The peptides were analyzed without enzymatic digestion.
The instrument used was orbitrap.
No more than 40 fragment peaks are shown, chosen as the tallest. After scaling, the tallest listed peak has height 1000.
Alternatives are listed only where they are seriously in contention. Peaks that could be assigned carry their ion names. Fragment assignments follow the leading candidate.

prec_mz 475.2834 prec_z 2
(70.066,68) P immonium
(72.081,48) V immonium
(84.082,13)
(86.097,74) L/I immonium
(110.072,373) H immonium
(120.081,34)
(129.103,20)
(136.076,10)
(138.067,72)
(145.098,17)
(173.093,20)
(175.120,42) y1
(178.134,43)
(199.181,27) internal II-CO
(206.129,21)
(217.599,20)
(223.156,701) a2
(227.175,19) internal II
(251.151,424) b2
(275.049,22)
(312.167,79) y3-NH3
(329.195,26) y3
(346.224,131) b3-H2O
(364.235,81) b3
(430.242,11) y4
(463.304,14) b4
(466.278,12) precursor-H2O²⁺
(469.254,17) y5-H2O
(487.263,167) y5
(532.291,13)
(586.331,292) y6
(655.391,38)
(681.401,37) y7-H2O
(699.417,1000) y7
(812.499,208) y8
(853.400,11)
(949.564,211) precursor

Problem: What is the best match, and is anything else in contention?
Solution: HIIVGTPGR (confidence 0.99)

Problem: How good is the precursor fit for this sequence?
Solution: With a calculated m/z of 475.2825, the error comes to +1.8 ppm.